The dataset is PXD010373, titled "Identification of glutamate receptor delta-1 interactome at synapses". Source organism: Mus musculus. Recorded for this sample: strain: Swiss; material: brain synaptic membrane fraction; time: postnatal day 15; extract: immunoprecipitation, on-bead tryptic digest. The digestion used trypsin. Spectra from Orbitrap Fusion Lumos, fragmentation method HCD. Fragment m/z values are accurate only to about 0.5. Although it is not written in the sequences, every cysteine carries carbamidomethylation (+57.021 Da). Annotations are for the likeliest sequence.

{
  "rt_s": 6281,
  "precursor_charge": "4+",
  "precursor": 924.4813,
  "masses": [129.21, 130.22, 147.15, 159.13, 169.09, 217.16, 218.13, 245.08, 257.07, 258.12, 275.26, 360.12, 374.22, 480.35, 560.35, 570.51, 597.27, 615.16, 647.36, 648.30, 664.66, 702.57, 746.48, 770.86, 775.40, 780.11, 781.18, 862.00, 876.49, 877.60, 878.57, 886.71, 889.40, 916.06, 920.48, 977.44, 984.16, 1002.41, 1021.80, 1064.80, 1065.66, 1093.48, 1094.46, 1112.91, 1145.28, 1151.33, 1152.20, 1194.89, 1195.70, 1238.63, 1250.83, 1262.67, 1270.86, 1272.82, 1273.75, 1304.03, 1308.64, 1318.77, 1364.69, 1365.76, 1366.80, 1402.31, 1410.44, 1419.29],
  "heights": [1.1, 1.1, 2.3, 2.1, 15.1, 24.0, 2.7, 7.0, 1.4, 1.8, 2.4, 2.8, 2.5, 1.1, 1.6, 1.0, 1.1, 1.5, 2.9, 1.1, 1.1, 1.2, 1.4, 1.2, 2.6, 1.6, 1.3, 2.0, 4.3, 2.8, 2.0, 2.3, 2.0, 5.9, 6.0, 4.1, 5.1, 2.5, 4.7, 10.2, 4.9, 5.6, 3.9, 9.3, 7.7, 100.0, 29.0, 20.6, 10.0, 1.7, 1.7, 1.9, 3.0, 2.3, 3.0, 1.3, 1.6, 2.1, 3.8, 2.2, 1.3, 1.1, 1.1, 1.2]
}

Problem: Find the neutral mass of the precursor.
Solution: From (m/z − 1.00728) × 4 we get 3693.896 Da.

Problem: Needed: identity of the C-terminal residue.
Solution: It is lysine (K).

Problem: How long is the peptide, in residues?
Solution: Number of residues: 34.

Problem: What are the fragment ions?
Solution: [(147.15, "y1 +K"), (275.26, "y2 +Q"), (374.22, "y3 +V"), (560.35, "y4 +W"), (647.36, "y5 +S"), (775.40, "y6 +Q"), (876.49, "y7 +T"), (977.44, "y8 +T"), (1364.69, "y13"), (1318.77, "y24 2+"), (984.16, "y27 3+ +LSL"), (1064.80, "y29 3+ +EI"), (1112.91, "y31 3+ +GS"), (1151.33, "y32 3+ +D"), (245.08, "b2 +LM"), (360.12, "b3 +D"), (1272.82, "b24 2+"), (217.16, "a2"), (1273.75, "a12"), (1194.89, "b22 2+ or y33 3+"), (159.13, "imm. W"), (648.30, "y5 isotope"), (1365.76, "y13 isotope")]

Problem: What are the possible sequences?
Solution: LMDGSEILSLLESARKPTEFIGGVSSTTQSWVQK, probability 0.99

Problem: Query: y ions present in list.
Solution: y1, y2, y3, y4, y5, y6, y7, y8, y13, y24, y27, y29, y31 and y32.

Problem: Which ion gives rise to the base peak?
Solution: What appears at m/z 1151.33 is y32 3+, namely the last 32 residues (DGSEILSLLESARKPTEFIGGVSSTTQSWVQK), charge 3+.

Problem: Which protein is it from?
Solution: Band 4.1-like protein 3 (Epb41l3, Q9WV92), residues 631 to 664.

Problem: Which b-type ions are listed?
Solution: b2, b3 and b24.